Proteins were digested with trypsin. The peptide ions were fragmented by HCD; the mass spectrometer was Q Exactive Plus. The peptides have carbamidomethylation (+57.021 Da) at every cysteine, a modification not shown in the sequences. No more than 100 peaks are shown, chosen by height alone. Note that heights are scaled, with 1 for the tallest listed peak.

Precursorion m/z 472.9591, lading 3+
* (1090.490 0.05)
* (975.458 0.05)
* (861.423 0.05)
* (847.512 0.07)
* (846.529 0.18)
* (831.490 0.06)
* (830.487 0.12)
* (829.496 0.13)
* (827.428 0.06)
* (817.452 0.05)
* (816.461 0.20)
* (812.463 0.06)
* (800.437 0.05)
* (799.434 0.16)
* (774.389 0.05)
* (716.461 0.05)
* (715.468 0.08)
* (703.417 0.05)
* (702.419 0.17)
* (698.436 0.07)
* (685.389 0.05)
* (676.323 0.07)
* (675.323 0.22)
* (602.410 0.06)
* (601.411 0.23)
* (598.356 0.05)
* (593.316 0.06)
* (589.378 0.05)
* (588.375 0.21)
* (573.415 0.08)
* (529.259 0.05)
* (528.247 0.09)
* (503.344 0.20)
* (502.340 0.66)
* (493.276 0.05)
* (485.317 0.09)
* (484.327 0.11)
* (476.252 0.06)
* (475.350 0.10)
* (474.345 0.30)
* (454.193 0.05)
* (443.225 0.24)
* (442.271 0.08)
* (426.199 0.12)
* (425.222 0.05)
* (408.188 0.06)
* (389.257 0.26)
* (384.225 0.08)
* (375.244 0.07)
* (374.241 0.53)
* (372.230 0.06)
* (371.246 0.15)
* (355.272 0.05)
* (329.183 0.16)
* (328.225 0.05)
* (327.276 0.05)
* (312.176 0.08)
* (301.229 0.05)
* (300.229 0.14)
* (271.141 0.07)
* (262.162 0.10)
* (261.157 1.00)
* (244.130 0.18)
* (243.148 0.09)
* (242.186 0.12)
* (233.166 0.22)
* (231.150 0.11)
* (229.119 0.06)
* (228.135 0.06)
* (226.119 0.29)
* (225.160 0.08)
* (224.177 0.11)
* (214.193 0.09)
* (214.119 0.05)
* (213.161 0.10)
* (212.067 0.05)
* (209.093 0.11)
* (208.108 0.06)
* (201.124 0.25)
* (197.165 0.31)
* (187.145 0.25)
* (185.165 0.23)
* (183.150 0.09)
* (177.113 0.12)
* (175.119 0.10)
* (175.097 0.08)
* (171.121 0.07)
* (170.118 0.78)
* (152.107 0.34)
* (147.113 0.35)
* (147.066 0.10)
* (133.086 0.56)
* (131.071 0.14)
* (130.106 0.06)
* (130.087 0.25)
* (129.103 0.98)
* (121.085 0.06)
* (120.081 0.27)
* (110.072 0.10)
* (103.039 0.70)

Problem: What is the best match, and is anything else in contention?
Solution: KLFLVNNK(+86.04)INK
Estimated confidence: fairly high

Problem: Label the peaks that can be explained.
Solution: 261.157 (y2); 129.103 (y1-H2O); 502.340 (b4); 374.241 (y3); 147.113 (y1); 474.345 (a4); 120.081 (imm F); 389.257 (b3); 130.087 (y1-NH3); 443.225 (NNK(+86.04) internal); 601.411 (b5); 588.375 (y4); 503.344 (b4 isotope); 816.461 (y6); 244.130 (y2-NH3); 702.419 (y5); 799.434 (y6-NH3); 371.246 (b3-H2O); 829.496 (b7); 242.186 (b2); 484.327 (b4-H2O); 224.177 (b2-H2O); 262.162 (y2 isotope); 475.350 (a4 isotope); 485.317 (b4-NH3); 243.148 (y2-H2O); 214.193 (a2); 442.271 (NK(+86.04)I internal); 225.160 (b2-NH3); 573.415 (a5); 375.244 (y3 isotope); 812.463 (b7-NH3); 372.230 (b3-NH3); 121.085 (imm F isotope); 130.106 (y1-H2O isotope); 602.410 (b5 isotope); 685.389 (y5-NH3); 703.417 (y5 isotope); 589.378 (y4 isotope); 800.437 (y6-NH3 isotope)

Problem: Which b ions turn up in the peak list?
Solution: b2, b3, b4, b5 and b7.

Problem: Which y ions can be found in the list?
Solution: y1, y2, y3, y4, y5 and y6.

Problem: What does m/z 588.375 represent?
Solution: Peak at m/z 588.375, assigned y4: the last 4 residues (KINK), charge 1+.